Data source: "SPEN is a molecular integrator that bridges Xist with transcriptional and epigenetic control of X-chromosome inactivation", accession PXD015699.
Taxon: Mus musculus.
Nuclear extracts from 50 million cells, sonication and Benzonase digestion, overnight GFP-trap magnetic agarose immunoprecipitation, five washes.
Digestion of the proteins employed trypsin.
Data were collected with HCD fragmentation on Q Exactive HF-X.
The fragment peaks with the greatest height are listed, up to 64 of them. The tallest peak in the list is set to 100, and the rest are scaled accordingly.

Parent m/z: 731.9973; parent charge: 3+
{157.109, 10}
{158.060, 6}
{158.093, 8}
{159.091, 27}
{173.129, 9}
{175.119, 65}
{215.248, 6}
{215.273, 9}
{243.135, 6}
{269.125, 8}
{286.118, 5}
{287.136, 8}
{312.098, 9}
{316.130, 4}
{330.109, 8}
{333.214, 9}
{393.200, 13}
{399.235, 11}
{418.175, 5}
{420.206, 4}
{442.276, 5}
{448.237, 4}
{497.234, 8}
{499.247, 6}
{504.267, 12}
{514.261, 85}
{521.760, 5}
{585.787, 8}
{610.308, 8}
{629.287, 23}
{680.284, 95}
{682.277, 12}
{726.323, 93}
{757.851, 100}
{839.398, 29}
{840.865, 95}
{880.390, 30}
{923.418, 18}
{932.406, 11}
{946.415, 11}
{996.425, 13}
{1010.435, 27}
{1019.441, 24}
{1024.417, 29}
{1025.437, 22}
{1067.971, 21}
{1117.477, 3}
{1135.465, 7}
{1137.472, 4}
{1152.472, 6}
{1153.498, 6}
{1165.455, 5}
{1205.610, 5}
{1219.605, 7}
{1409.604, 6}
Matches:
1) RLEDDRAWQGTADGGMMER (confidence 99%)
Mods: none; Elemental formula: C88H140N30O32S2; Mass error: +0.4 ppm; Backbone bonds with an ion: 10 of 18; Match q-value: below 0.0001; Taxon: Mus musculus; Measured neutral mass: 2192.970 Da; Order not shown by the fragments: L2-E3, A7-W8, G10-D13, G14-M16, M17-E18
Peak identities: y1 (175.119) | y6 (680.284) | y10 (1024.417) | y11 (1152.472) | y13 (1409.604) | y15^2 (840.865) | y18^2 (1019.441) | b3 (399.235) | b4 (514.261) | b5 (629.287) | b6^2 (393.200) | b8^2 (521.760) | b9^2 (585.787) | b13^2 (757.851) | b16^2 (880.390) | b18^2 (1010.435) | y1-H2O (157.109) | y1-NH3 (158.093) | y2-NH3 (287.136) | y3-NH3 (418.175) | b4-NH3 (497.234) | b7-NH3 (839.398) | b7-NH3^2 (420.206) | prec-NH3^3 (726.323) | LE internal (243.135) | imm. W (159.091)